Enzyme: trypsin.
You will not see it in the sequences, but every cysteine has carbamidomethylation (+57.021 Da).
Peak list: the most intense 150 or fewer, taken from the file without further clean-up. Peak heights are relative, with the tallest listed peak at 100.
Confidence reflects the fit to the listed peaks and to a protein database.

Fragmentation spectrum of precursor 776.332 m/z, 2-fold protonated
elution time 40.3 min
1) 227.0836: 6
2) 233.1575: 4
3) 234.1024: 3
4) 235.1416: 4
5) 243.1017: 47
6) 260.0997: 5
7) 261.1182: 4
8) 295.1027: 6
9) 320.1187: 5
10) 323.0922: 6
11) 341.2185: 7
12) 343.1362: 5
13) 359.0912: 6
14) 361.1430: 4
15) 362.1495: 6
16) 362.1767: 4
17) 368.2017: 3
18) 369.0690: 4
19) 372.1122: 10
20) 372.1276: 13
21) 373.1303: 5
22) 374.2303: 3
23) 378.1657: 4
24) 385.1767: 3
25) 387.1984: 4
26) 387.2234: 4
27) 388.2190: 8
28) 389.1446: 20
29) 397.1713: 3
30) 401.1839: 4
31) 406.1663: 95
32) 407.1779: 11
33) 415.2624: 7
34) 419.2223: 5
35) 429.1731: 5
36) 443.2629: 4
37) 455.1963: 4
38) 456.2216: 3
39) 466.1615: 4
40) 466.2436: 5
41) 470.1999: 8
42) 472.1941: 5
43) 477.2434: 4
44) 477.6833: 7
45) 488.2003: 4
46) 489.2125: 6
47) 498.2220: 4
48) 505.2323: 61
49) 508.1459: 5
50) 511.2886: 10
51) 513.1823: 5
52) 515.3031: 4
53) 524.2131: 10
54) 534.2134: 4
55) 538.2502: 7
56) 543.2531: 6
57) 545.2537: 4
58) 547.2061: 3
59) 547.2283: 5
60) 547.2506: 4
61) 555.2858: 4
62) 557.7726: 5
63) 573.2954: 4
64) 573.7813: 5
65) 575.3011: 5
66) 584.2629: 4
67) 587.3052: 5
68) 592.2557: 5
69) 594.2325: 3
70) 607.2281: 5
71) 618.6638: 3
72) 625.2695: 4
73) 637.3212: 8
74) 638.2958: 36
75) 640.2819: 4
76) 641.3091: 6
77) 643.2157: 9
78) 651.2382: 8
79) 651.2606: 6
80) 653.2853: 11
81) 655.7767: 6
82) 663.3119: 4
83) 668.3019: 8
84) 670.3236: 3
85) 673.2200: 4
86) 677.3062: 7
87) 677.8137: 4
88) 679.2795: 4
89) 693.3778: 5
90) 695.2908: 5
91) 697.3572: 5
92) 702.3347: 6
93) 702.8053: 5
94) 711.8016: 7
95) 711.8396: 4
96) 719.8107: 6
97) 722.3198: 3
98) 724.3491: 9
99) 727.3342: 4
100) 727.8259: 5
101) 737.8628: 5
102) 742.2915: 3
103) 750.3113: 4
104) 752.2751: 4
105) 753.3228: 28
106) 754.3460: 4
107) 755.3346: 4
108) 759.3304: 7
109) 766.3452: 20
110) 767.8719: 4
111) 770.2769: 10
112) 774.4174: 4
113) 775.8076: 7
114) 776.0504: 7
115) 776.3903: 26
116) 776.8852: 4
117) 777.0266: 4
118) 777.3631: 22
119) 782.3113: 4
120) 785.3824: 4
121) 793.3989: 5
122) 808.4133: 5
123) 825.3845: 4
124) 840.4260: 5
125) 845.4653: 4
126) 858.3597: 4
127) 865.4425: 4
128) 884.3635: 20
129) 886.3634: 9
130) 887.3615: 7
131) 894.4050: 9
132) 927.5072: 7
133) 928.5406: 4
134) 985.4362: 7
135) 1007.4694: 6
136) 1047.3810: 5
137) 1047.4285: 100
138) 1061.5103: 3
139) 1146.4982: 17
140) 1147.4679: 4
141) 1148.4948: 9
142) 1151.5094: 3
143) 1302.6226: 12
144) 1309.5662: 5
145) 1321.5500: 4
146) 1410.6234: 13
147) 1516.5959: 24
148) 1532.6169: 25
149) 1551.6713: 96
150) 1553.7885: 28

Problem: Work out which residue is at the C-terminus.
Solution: It is lysine (K).

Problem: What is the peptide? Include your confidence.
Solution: NQYVYMDTCVMK (confident)

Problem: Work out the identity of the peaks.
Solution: 389.1446 [b3-NH3] | 406.1663 [b3] | 477.2434 [a4] | 505.2323 [b4] | 524.2131 [y8(2+)] | 638.2958 [y5] | 668.3019 [b5] | 753.3228 [y6] | 782.3113 [b6-NH3] | 884.3635 [y7] | 1047.4285 [y8] | 1146.4982 [y9] | 1309.5662 [y10]